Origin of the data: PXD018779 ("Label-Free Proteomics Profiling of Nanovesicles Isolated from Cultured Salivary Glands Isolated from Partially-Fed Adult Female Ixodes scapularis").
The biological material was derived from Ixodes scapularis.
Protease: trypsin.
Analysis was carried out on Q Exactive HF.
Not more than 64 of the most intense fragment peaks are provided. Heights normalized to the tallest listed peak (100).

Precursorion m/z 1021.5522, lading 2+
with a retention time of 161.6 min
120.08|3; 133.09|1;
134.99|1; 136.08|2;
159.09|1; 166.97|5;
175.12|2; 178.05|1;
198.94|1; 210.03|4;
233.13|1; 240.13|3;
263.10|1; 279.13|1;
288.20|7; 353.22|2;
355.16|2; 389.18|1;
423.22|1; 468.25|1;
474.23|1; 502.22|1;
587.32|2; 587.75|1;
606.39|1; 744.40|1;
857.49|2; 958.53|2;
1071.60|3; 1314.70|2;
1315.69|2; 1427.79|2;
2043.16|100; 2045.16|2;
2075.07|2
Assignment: (pyro)-QKDFLINELTIQVNDLR 99%
Mods: cyclisation to pyroglutamate on the N-terminus
Precursor mass error: +2.7 ppm
Explained intensity: 18%
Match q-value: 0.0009
From protein: Troponin I (IscW_ISCW023443, B7QKT0)
Location: 111-127
Measured neutral mass: 2041.090 Da
Order not shown by the fragments: Q1-K2, N7-L9, Q12-D15
Assigned peaks: 120.08 -> imm(F) | 175.12 -> y1 | 240.13 -> b2 | 288.20 -> y2 | 355.16 -> b3 | 474.23 -> a4 | 502.22 -> b4 | 744.40 -> y6 | 857.49 -> y7 | 958.53 -> y8 | 1314.70 -> y11 | 1427.79 -> y12